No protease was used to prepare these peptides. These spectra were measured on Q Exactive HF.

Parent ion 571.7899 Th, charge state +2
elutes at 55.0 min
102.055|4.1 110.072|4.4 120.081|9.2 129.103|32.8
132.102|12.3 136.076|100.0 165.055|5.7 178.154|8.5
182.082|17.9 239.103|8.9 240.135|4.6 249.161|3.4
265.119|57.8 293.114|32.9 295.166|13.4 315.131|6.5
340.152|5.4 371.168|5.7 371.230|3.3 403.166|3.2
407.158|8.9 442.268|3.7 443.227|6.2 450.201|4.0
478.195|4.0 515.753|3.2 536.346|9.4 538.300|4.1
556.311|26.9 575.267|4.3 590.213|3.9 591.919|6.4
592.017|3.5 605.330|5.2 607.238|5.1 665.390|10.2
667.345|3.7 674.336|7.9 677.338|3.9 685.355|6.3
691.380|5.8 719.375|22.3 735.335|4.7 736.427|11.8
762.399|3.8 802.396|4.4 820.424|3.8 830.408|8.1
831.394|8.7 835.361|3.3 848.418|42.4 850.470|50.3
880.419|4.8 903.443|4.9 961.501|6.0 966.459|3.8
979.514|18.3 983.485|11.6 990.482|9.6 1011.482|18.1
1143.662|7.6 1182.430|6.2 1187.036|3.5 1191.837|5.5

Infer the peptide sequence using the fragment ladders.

A neutral mass of 1141.565 Da follows from the precursor at m/z 571.7899 with charge 2+.

Reading the y ions from the C-terminus, with water plus a proton (19.018) as the start:
y1 132.102: +113.084 = L/I
y2 295.166: +163.064 = Y
y4 536.346: +241.180 = a mass that would fit K + L/I
y5 665.390: +129.044 = E
y6 736.427: +71.037 = A
y7 850.470: +114.043 = N
y8 979.514: +129.044 = E
Between the last y ion and the whole peptide (MH+): 163.06 = Y

b series, N-terminal residue first, counted from a proton (1.007):
b2 293.114: +292.107 = a mass that would fit E + Y
b3 407.158: +114.044 = N
b4 478.195: +71.037 = A
b5 607.238: +129.043 = E
b6 735.335: +128.097 = K
b7 848.418: +113.083 = L/I
b8 1011.482: +163.064 = Y
The whole peptide (MH+ - H2O) lies 113.08 above the last b ion, matching L/I

The peptide assignment is YENAEKLYL, for which the calculated mass is 1141.566 Da. The mass differences alone cannot distinguish L from I.

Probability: 99%
Annotated peaks: 102.055 immonium E, 132.102 y1, 136.076 immonium Y, 265.119 a2, 293.114 b2, 295.166 y2, 315.131 internal-ENA, 371.230 internal-EKL, 407.158 b3, 442.268 internal-AEKL, 443.227 internal-NAEK, 450.201 a4, 478.195 b4, 536.346 y4, 590.213 b5-NH3, 607.238 b5, 665.390 y5, 735.335 b6, 736.427 y6, 820.424 a7, 830.408 b7-H2O, 831.394 b7-NH3, 848.418 b7, 850.470 y7, 961.501 y8-H2O, 979.514 y8, 983.485 a8, 1011.482 b8